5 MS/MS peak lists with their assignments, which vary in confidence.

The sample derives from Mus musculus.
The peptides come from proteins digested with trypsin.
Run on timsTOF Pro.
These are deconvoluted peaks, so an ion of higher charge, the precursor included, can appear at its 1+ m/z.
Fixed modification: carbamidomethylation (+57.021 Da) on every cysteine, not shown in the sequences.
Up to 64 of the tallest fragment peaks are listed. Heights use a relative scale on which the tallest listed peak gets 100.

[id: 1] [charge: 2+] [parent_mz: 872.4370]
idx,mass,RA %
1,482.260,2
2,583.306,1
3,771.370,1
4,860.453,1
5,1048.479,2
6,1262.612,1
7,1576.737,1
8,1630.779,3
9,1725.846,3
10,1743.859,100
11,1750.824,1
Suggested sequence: LPDGVTINYK(hib)SYCK
Estimated confidence: less likely, 35%
Runners-up: something else [more likely than not, 65%]
Ion assignments: b5 = 482.260, b6 = 583.306, y5 = 771.370, y7 = 1048.479, y9 = 1262.612, y13 = 1630.779, prec = 1743.859

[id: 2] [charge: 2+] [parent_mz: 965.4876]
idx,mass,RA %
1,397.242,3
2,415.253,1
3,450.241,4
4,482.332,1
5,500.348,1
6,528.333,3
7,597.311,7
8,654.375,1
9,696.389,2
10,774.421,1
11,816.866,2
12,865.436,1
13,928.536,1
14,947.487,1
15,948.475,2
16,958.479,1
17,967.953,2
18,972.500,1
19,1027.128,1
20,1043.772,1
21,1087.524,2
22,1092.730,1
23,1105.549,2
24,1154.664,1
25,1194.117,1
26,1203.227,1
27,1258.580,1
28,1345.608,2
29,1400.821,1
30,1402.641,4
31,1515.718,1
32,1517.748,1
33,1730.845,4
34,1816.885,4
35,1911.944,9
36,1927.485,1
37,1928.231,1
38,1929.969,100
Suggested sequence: ISK(hib)LGSGNDFEVFFQR
Estimated confidence: highly likely, 90%
Ion assignments: b3-H2O = 397.242, b3 = 415.253, y3 = 450.241, b4 = 528.333, y4 = 597.311, b6-H2O = 654.375, y5 = 696.389, y14++ = 865.436, b9 = 958.479, y7 = 972.500, y8 = 1087.524, b10 = 1105.549, y10 = 1258.580, y11 = 1345.608, y12 = 1402.641, y13 = 1515.718, y15 = 1816.885, prec = 1929.969

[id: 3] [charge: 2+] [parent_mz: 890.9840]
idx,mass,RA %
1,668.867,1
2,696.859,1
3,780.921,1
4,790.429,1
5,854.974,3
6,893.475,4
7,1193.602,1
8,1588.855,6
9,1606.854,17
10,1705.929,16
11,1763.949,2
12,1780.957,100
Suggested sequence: KPMVLGHEAAGTVTK(hib)VG
Estimated confidence: less likely, 35%
Runners-up: something else [more likely than not, 65%]
Ion assignments: b14++ = 696.859, b15-H2O = 1588.855, b15 = 1606.854, b16 = 1705.929, prec = 1780.957

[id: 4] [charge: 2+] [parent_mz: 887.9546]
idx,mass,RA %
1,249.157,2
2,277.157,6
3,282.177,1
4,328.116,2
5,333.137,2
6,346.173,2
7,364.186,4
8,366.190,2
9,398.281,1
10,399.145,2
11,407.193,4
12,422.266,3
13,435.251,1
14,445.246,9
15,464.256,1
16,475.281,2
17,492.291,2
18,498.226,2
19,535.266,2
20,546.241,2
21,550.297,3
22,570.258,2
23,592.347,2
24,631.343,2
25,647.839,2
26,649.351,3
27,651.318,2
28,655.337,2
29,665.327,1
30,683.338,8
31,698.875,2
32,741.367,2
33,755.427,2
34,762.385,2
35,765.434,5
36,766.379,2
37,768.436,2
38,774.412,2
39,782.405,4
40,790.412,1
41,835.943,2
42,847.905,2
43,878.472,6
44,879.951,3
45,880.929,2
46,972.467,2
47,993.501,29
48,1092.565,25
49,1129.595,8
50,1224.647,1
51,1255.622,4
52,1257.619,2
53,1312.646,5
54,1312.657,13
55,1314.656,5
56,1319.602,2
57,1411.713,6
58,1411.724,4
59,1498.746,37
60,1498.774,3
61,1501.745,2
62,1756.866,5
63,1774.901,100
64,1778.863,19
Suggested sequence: YISVGYVDNK(hib)EFVR
Estimated confidence: highly likely, 90%
Ion assignments: a2 = 249.157, b2 = 277.157, b3-H2O = 346.173, b3 = 364.186, internal-SVGY = 407.193, b4-H2O = 445.246, y4 = 550.297, b6-H2O = 665.327, b6 = 683.338, y12-NH3++ = 741.367, b7 = 782.405, y6 = 878.472, y7 = 993.501, y8 = 1092.565, y9 = 1255.622, y10 = 1312.657, y11 = 1411.724, y12 = 1498.746, prec = 1774.901

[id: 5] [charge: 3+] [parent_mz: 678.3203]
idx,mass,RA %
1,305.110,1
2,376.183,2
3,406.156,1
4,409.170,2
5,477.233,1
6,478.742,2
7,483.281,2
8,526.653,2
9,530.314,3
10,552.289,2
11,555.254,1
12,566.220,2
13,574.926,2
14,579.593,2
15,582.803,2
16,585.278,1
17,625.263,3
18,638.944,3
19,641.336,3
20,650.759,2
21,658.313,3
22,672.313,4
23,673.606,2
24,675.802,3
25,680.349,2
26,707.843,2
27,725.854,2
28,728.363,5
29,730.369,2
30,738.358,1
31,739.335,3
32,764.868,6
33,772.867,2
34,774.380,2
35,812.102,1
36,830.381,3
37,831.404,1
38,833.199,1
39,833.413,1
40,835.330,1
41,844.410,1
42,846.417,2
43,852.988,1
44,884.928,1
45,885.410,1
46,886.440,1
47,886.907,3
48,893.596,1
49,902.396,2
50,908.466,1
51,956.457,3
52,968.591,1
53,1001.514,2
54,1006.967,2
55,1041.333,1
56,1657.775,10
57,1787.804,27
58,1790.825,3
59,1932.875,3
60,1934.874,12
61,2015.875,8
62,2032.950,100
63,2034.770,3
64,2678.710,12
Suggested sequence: VFEENK(hib)EDDLSELSHR
Estimated confidence: about even, 40%
Runners-up: something else [about even, 60%]
Ion assignments: b3 = 376.183, y8++ = 478.742, y5 = 641.336, prec-H2O+++ = 672.313, y11++ = 707.843, y6 = 728.363, y12++ = 764.868, b6 = 833.413, y14-NH3++ = 885.410, y13 = 1657.775, prec = 2032.950